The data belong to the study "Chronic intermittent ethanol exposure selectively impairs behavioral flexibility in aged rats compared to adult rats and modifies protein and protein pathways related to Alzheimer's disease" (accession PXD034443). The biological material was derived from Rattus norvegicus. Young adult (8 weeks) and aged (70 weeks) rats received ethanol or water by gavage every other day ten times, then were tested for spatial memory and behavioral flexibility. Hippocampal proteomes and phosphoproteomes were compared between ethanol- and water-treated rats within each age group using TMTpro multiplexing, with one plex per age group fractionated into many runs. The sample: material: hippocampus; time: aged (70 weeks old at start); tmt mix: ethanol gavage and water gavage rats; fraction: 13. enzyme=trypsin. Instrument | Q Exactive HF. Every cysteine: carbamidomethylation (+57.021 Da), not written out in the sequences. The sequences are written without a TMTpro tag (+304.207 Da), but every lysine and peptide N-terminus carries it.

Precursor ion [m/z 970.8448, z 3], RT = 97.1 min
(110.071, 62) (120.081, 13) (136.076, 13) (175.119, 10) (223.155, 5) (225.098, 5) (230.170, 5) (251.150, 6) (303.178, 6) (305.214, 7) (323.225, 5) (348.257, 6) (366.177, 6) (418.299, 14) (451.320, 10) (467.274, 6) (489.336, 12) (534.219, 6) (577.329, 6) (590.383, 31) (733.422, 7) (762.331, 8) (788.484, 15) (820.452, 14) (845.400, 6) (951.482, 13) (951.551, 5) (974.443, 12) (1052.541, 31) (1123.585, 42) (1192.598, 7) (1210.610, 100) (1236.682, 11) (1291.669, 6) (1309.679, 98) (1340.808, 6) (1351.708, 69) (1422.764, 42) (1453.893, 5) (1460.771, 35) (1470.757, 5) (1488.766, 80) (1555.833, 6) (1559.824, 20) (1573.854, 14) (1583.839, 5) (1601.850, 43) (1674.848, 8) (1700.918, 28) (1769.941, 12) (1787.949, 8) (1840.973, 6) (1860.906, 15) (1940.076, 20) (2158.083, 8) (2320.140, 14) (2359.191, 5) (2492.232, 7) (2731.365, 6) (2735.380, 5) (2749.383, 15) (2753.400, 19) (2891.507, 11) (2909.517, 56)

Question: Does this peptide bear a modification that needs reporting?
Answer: Yes. Modification entry: deamidation on N10.

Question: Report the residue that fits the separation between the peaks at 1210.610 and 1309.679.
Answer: With a residue mass of 99.068, valine (V) matches the gap of 99.069.

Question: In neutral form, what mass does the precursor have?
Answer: The neutral mass is 2909.513 Da, from (m/z − 1.00728) × 3.

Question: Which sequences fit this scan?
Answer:
1. LATPTYGDLN[Deamidated]HLVSATMSGVTTSLR, 99%

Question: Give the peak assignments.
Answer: 110.071 (H immonium), 136.076 (Y immonium), 175.119 (y1), 223.155 (int(HL-CO)), 251.150 (int(HL)), 305.214 (tag ion), 366.177 (int(LN[Deamidated]H)), 418.299 (b1), 489.336 (b2), 534.219 (int(PTYGD)), 577.329 (y5), 590.383 (b3), 733.422 (y7), 788.484 (b5), 820.452 (y8), 951.551 (b6), 1052.541 (y10), 1123.585 (b8), 1192.598 (y12-H2O), 1210.610 (y12), 1236.682 (b9), 1291.669 (y13-H2O), 1309.679 (y13), 1351.708 (b10), 1422.764 (y14), 1460.771 (a11), 1470.757 (b11-H2O), 1488.766 (b11), 1559.824 (y15), 1573.854 (a12), 1583.839 (b12-H2O), 1601.850 (b12), 1674.848 (y16), 1700.918 (b13), 1769.941 (b14-H2O), 1787.949 (b14), 1840.973 (b15-H2O)